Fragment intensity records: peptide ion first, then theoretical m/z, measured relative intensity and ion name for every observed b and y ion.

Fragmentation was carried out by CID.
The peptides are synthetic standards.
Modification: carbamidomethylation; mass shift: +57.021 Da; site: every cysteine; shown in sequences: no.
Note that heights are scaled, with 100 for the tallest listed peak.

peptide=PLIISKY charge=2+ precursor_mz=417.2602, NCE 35
182.081:12.0 = y1
211.144:54.0 = b2
310.176:5.0 = y2
324.228:24.0 = b3
326.723:4.0 = b6^2
397.208:14.0 = y3
437.312:8.0 = b4
510.292:38.0 = y4
524.344:7.0 = b5
623.376:100.0 = y5
652.439:14.0 = b6
736.460:12.0 = y6

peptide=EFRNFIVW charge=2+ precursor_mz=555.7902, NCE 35
205.097:51.0 = y1
304.166:39.0 = y2
404.211:4.0 = b6^2
417.250:2.0 = y3
433.219:1.0 = b3
453.745:16.0 = b7^2
547.262:5.0 = b4
678.361:1.0 = y5
694.331:4.0 = b5
807.415:48.0 = b6
834.462:2.0 = y6
906.483:100.0 = b7

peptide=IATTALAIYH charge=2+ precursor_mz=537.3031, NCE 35
156.077:3.0 = y1
185.128:18.0 = b2
286.176:11.0 = b3
319.140:21.0 = y2
387.224:7.0 = b4
394.719:1.0 = y7^2
432.224:47.0 = y3
445.243:37.0 = y8^2
458.261:45.0 = b5
480.761:3.0 = y9^2
503.261:57.0 = y4
571.345:26.0 = b6
616.345:100.0 = y5
642.382:26.0 = b7
687.382:39.0 = y6
755.466:13.0 = b8
788.430:27.0 = y7
889.478:88.0 = y8
918.529:9.0 = b9
960.515:10.0 = y9

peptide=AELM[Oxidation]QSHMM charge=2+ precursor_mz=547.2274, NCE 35
201.087:17.0 = b2
281.099:5.0 = y2
314.171:11.0 = b3
390.646:3.0 = y6^2
407.182:10.0 = b7^2
418.158:17.0 = y3
447.188:100.0 = y7^2
461.206:14.0 = b4
472.702:18.0 = b8^2
505.190:21.0 = y4
511.709:8.0 = y8^2
589.265:7.0 = b5
633.248:22.0 = y5
676.297:7.0 = b6
780.284:32.0 = y6
813.356:10.0 = b7
893.368:40.0 = y7
944.396:12.0 = b8

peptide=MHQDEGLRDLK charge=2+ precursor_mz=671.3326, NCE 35
260.197:26.0 = y2
269.107:44.0 = b2
375.224:3.0 = y3
397.165:13.0 = b3
484.224:2.0 = b8^2
512.192:34.0 = b4
531.325:7.0 = y4
537.283:6.0 = y9^2
541.738:20.0 = b9^2
598.280:39.0 = b10^2
605.812:26.0 = y10^2
641.235:18.0 = b5
644.409:11.0 = y5
698.256:2.0 = b6
701.430:19.0 = y6
811.340:7.0 = b7
830.473:46.0 = y7
945.500:34.0 = y8
967.441:7.0 = b8
1073.559:44.0 = y9
1082.468:100.0 = b9
1195.552:15.0 = b10
1210.617:1.0 = y10

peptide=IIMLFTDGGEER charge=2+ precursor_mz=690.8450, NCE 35
227.175:7.0 = b2
304.162:5.0 = y2
331.641:3.0 = y6^2
358.216:14.0 = b3
382.164:2.0 = y7^2
433.204:3.0 = y3
455.699:2.0 = y8^2
471.300:12.0 = b4
490.226:9.0 = y4
512.241:2.0 = y9^2
547.247:14.0 = y5
577.761:16.0 = y10^2
618.368:24.0 = b5
634.303:10.0 = y11^2
662.274:100.0 = y6
719.416:10.0 = b6
763.322:33.0 = y7
834.443:10.0 = b7
891.464:4.0 = b8
910.390:48.0 = y8
948.486:3.0 = b9
1023.474:20.0 = y9
1077.529:6.0 = b10
1154.515:24.0 = y10
1206.571:5.0 = b11
1267.599:1.0 = y11

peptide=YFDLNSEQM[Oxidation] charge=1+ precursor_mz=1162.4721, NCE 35
423.154:4.0 = y3
426.166:15.0 = b3
510.186:24.0 = y4
539.250:6.0 = b4
624.229:38.0 = y5
653.293:24.0 = b5
737.313:25.0 = y6
740.325:16.0 = b6
852.340:81.0 = y7
869.368:53.0 = b7
997.426:100.0 = b8
999.409:4.0 = y8

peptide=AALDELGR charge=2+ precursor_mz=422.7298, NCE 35
143.081:17.0 = b2
175.119:7.0 = y1
232.140:18.0 = y2
256.166:18.0 = b3
345.224:21.0 = y3
351.693:100.0 = y6^2
371.193:15.0 = b4
387.211:10.0 = y7^2
474.267:28.0 = y4
500.235:10.0 = b5
589.294:83.0 = y5
613.319:11.0 = b6
670.341:3.0 = b7
702.378:92.0 = y6
773.415:3.0 = y7

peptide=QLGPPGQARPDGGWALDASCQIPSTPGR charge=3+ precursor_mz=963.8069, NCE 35
307.666:2.0 = y6^2
329.193:8.0 = y3
396.224:1.0 = b4
430.241:3.0 = y4
508.253:2.0 = y9^2
517.273:3.0 = y5
550.298:31.0 = b6
551.769:2.0 = y10^2
559.291:2.0 = b11^2
587.288:2.0 = y11^2
587.802:3.0 = b12^2
614.326:100.0 = y6
616.313:5.0 = b13^2
678.357:2.0 = b7
701.343:3.0 = y13^2
709.352:10.0 = b14^2
727.410:12.0 = y7
736.862:6.0 = y14^2
744.871:4.0 = b15^2
749.394:2.0 = b8
801.413:4.0 = b16^2
855.468:12.0 = y8
858.412:13.0 = y16^2
858.926:11.0 = b17^2
886.923:9.0 = y17^2
894.445:8.0 = b18^2
905.495:11.0 = b9
937.961:11.0 = b19^2
944.436:7.0 = y18^2
992.963:6.0 = y19^2
1002.548:1.0 = b10
1015.499:10.0 = y9
1017.976:10.0 = b20^2
1071.013:6.0 = y20^2
1082.005:7.0 = b21^2
1102.531:12.0 = y10
1106.532:7.0 = y21^2
1117.575:7.0 = b11
1138.547:56.0 = b22^2
1170.561:5.0 = y22^2
1173.568:24.0 = y11
1174.596:10.0 = b12
1187.074:4.0 = b23^2
1199.072:4.0 = y23^2
1230.590:9.0 = b24^2
1231.618:7.0 = b13
1247.598:6.0 = y24^2
1281.114:23.0 = b25^2
1288.595:9.0 = y12
1296.125:6.0 = y25^2
1324.635:36.0 = y26^2
1329.640:7.0 = b26^2
1358.151:6.0 = b27^2
1381.177:1.0 = y27^2
1401.679:4.0 = y13
1472.716:2.0 = y14
1772.839:9.0 = y17
1887.865:1.0 = y18

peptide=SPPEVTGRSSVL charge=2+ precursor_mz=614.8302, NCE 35
185.092:5.0 = b2
231.170:3.0 = y2
282.145:2.0 = b3
405.234:2.0 = y4
411.187:9.0 = b4
412.717:2.0 = b8^2
456.233:3.0 = b9^2
499.749:14.0 = b10^2
510.256:18.0 = b5
522.788:82.0 = y10^2
549.283:100.0 = b11^2
561.336:4.0 = y5
571.314:33.0 = y11^2
618.357:2.0 = y6
668.325:2.0 = b7
719.405:31.0 = y7
818.473:15.0 = y8
824.426:8.0 = b8
911.458:3.0 = b9
947.516:6.0 = y9
998.490:10.0 = b10
1044.568:61.0 = y10
1097.559:5.0 = b11